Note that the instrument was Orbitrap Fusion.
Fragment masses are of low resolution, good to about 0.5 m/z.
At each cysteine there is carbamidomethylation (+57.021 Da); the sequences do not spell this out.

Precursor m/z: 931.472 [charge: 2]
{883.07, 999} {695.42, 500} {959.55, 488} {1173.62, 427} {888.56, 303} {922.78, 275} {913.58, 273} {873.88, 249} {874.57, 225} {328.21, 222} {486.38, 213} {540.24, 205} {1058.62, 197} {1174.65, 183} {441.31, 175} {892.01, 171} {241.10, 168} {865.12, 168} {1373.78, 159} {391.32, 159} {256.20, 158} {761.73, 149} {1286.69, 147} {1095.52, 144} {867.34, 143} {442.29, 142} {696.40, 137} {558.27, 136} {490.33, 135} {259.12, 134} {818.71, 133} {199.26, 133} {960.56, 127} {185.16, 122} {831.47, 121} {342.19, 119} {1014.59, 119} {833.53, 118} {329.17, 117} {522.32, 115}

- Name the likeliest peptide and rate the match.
  1. EEETSIDVAGK(+8)PNEVTK(+8) - 99%

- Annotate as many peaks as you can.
  241.10 (b2-H2O); 256.20 (y2); 259.12 (b2); 558.27 (b5-H2O); 695.42 (y6); 696.40 (y6 13C); 831.47 (y7); 888.56 (y8); 922.78 (precursor-H2O^2); 959.55 (y9); 960.56 (y9 13C); 1058.62 (y10); 1173.62 (y11); 1174.65 (y11 13C); 1286.69 (y12); 1373.78 (y13)

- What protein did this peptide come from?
  Monocarboxylate transporter 1 (SLC16A1, P53985), residues 463 to 479.

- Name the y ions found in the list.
  y2, y6, y7, y8, y9, y10, y11, y12 and y13.